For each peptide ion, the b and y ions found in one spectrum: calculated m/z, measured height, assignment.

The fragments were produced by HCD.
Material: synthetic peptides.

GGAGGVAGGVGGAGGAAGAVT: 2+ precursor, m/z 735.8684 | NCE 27
120.066	9	y1
186.087	4	b3
219.134	44	y2
243.109	3	b4
300.130	4	b5
347.193	5	y4
399.199	27	b6
470.236	18	b7
527.257	100	b8
584.279	9	b9
603.310	4	y8
683.347	22	b10
740.369	6	b11
788.390	10	y11
797.390	4	b12
868.427	13	b13
925.449	8	b14
944.480	4	y13
982.470	19	b15
1001.501	6	y14
1053.507	32	b16
1072.538	8	y15
1124.544	17	b17
1181.566	21	b18
1252.603	69	b19

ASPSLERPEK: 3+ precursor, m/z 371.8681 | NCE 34
147.113	10	y1
159.076	32	b2
276.155	3	y2
329.680	2	y5^2
373.208	15	y3
386.222	10	y6^2
429.738	25	y7^2
478.264	13	y8^2
484.246	2	b9^2
529.309	17	y4
658.352	47	y5
771.436	39	y6
858.468	100	y7

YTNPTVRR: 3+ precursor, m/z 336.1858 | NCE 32
175.119	38	y1
314.698	100	y5^2
371.720	34	y6^2
422.243	26	y7^2
430.288	9	y3
531.336	11	y4
628.389	22	y5

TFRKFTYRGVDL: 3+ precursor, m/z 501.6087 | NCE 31
132.102	28	y1
247.129	15	y2
249.123	2	b2
267.163	1	b4^2
340.698	16	b5^2
391.221	3	b6^2
405.224	1	b3
533.319	8	b4
549.801	1	y9^2
550.804	3	b8^2
559.320	4	y5
579.314	6	b9^2
627.851	11	y10^2
628.849	22	b10^2
686.362	100	b11^2
701.385	15	y11^2
722.383	11	y6
823.431	14	y7
970.499	1	y8

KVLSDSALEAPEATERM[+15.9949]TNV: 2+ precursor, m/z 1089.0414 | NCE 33
228.171	24	b2
341.255	45	b3
428.287	21	b4
543.314	67	b5
630.346	17	b6
636.313	15	y5
701.383	64	b7
814.467	56	b8
849.439	6	b16^2
866.404	13	y7
937.441	19	y8
943.509	60	b9
1014.547	69	b10
1030.502	10	b19^2
1066.483	8	y9
1163.536	100	y10
1234.573	51	y11
1363.616	26	y12
1412.727	23	b14
1476.700	12	y13
1547.737	6	y14